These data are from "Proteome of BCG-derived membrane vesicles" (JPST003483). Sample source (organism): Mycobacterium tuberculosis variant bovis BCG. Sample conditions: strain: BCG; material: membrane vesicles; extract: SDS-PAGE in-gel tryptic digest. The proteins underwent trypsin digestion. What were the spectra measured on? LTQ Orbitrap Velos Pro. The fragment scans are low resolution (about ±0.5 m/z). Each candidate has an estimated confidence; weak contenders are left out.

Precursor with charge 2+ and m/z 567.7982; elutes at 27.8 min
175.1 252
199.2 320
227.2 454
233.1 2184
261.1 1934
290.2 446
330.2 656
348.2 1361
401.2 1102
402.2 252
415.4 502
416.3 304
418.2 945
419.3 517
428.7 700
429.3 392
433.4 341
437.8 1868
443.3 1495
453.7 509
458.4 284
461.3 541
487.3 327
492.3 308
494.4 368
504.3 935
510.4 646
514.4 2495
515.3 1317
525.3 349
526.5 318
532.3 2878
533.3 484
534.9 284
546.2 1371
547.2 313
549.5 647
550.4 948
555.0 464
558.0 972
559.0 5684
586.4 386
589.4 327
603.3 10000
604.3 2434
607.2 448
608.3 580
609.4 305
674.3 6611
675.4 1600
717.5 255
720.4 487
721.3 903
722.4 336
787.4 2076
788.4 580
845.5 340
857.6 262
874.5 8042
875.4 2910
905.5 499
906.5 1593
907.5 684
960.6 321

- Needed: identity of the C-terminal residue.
  R, that is, arginine.

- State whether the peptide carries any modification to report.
  No modification to report.

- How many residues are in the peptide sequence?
  Residue count: 10.

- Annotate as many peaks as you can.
  175.1 is y1 | 290.2 is y2 | 418.2 is y3 | 546.2 is y4 | 603.3 is y5 | 674.3 is y6 | 787.4 is y7 | 874.5 is y8 | 437.8 is y8^2 | 261.1 is b2 | 348.2 is b3 | 461.3 is b4 | 532.3 is b5 | 589.4 is b6 | 717.5 is b7 | 845.5 is b8 | 960.6 is b9 | 401.2 is y3-17 | 330.2 is b3-18 | 443.3 is b4-18 | 514.4 is b5-18 | 233.1 is a2 | 433.4 is a4 | 504.3 is a5 | 559.0 is prec-18^2 | 402.2 is y3-17 isotope | 533.3 is b5 isotope | 547.2 is y4 isotope | 604.3 is y5 isotope | 675.4 is y6 isotope | 788.4 is y7 isotope | 875.4 is y8 isotope

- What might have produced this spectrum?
  FLSLAGQQDR
ID confidence: secure, 99%
Could also be: none found

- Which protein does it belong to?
  Protein Rv0461 (Rv0461, I6X961), residues 39 to 48.

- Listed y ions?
  y1, y2, y3, y4, y5, y6, y7 and y8.

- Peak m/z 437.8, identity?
  At m/z 437.8 the ion is y8^2, which denotes the last 8 residues (SLAGQQDR), charge 2+.